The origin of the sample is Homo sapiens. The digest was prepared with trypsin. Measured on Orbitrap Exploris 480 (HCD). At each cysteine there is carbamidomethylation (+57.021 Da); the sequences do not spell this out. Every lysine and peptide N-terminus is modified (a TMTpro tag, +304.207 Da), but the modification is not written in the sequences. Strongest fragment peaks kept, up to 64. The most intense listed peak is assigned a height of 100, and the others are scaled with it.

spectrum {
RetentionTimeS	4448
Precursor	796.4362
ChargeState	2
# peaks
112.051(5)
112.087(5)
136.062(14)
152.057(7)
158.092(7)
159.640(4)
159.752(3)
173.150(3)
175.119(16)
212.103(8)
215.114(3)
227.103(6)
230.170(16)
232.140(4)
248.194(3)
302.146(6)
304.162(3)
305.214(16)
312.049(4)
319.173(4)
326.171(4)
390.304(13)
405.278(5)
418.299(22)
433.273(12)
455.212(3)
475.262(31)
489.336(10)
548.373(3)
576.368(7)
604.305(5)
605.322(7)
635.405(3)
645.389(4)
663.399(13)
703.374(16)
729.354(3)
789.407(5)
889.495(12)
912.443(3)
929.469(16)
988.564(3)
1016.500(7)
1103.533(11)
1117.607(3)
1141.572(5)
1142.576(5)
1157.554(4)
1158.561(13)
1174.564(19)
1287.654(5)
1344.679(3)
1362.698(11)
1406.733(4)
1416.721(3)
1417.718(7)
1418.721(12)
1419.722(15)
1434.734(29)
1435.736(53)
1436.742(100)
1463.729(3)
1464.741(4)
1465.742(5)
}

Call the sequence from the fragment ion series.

The neutral mass calculated from the precursor m/z 796.4362 and charge 2+ is 1590.858 Da.

y series, C-terminal end first, starting from the mass of water plus a proton (19.018):
y1 175.119: +156.101 = R
y2 232.140: +57.021 = G
y3 319.173: +87.033 = S
y? 475.262: +156.089 = possibly R, or G + V (order not shown)
y? 604.305: +129.043 = E
y? 703.374: +99.069 = V
y? 929.469: +226.095 = possibly E + P (order not shown)
y? 1016.500: +87.031 = S
y? 1103.533: +87.033 = S
y? 1174.564: +71.031 = A
The gap from the last y ion to the whole peptide (MH+) is 417.30, which corresponds to L/I with the terminal +304.21

b ladder as read from the N-terminus, with a proton (1.007) as the base:
b1 418.299: +417.292 = L/I with the terminal +304.21
b2 489.336: +71.037 = A
b3 576.368: +87.032 = S
b4 663.399: +87.031 = S
b6 889.495: +226.096 = possibly E + P (order not shown)
b7 988.564: +99.069 = V
b8 1117.607: +129.043 = E

The steps fix LASS[226.096]VE[156.089]SGR, where a mass stands for residues that they leave open. Read L as L or I.

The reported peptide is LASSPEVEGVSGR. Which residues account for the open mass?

PE accounts for the 226.096 gap (calc. 226.095).
GV accounts for the 156.089 gap (calc. 156.090).
Its calculated mass is 1590.854 Da, and the precursor gives 1590.858.

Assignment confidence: 0.99
Ion assignments: 175.12 y1, 232.14 y2, 319.17 y3, 475.26 y5, 604.31 y6, 703.37 y7, 929.47 y9, 1016.50 y10, 1103.53 y11, 1174.56 y12, 418.30 b1, 489.34 b2, 576.37 b3, 663.40 b4, 889.50 b6, 988.56 b7, 1117.61 b8, 158.09 y1-NH3, 215.11 y2-NH3, 302.15 y3-NH3, 912.44 y9-NH3, 1157.55 y12-NH3, 645.39 b4-H2O, 390.30 a1, 548.37 a3, 635.41 a4, 326.17 int(PEV), 455.21 int(PEVE), 112.09 imm(R-NH3), 305.21 whole tag